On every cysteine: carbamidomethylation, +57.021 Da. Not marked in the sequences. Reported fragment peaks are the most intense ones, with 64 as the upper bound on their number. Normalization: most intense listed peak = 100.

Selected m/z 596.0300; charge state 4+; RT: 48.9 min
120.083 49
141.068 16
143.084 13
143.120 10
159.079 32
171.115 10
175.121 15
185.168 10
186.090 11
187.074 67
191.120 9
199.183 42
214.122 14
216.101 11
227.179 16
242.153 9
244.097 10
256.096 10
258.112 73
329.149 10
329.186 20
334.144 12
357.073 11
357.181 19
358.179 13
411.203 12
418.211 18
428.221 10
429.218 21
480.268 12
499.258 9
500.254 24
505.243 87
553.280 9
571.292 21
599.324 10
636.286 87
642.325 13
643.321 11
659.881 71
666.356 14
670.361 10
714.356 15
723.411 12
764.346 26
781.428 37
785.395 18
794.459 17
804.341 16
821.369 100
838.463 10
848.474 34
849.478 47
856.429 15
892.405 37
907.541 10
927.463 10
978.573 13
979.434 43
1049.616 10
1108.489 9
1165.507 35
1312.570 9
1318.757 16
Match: GEAVAASGAAAAAAFGESAGQMSNER
Confidence in the match: very high, 99%
Modified residues: none
Theoretical neutral mass: 2380.0714 Da
Precursor mass error: +8.2 ppm
Bonds covered: 20 of 25
Residues whose order the peaks leave open: G1-E2, S7-A9, N24-E25
Assignments: 175.121 (y1), 418.211 (y3), 505.243 (y4), 636.286 (y5), 764.346 (y6), 821.369 (y7), 892.405 (y8), 979.434 (y9), 1108.489 (y10), 1165.507 (y11), 1312.570 (y12), 187.074 (b2), 258.112 (b3), 357.181 (b4), 428.221 (b5), 499.258 (b6), 714.356 (b9), 785.395 (b10), 856.429 (b11), 927.463 (b12), 804.341 (y7-NH3), 159.079 (a2), 329.186 (a4), 143.084 (internal AA), 143.120 (internal AV-CO), 171.115 (internal AV), 186.090 (internal GQ), 214.122 (internal AAA), 216.101 (internal ASG), 242.153 (internal AVA), 244.097 (internal NE), 334.144 (internal FGE), 120.083 (immonium F)

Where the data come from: The analysed material came from Homo sapiens. Proteolysis: trypsin. Peptide fragmentation: HCD.